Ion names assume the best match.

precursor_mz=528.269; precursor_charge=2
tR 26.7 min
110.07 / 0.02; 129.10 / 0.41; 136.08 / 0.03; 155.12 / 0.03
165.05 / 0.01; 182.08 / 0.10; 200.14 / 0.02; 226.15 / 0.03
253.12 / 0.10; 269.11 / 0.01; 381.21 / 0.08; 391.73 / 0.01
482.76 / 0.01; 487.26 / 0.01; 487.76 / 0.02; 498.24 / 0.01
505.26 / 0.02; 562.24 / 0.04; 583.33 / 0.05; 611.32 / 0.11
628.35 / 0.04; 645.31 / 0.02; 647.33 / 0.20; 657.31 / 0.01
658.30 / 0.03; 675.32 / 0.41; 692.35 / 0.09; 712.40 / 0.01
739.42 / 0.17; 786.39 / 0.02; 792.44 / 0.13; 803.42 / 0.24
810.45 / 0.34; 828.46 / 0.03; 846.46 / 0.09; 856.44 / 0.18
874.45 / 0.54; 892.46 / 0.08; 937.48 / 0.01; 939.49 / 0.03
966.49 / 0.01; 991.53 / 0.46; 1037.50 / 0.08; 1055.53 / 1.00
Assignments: imm. Y 136.08 | y_1 182.08 | y_2 253.12 | y_3 381.21 | b_5-CH4SO 498.24 | b_5 562.24 | b_6-CH4SO 611.32 | a_6 647.33 | b_6-H2O 657.31 | b_6-NH3 658.30 | b_6 675.32 | b_7-CH4SO 739.42 | b_7-NH3 786.39 | b_7 803.42 | b_8-CH4SO 810.45 | a_8 846.46 | b_8-H2O 856.44 | b_8 874.45 | prec 1055.53
Best hit: NGRM(ox)SIKAY [0.99]
Mods: oxidation on M4; Molecular formula: C44H74N14O14S; Source protein: Eukaryotic translation initiation factor 3 subunit F (EIF3F, O00303); Location: 208-216; Precursor neutral mass: 1054.523 Da

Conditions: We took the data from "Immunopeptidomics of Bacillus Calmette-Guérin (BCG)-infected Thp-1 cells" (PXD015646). The study looks for mycobacterial peptides presented by HLA molecules on THP-1 macrophages infected with BCG, to find new tuberculosis vaccine antigens. HLA class I (W6/32) peptides were eluted from infected cells under several conditions (live or heat-killed BCG, with or without IFN-gamma plus anti-IL10, harvested at 1 or 7 days). Each sample was split into two HPLC fraction pools. Experimental condition: organism: Homo sapiens infected with Mycobacterium bovis BCG; strain: THP-1; material: macrophage-like cells (PMA-differentiated); treatment: infection with BCG-GFP; extract: HLA class I-bound peptides (W6/32 immunoprecipitation); fraction: pooled even HPLC fractions. The experiment did not involve protease digestion of the sample. The experiment used Orbitrap Fusion Lumos as its mass spectrometer.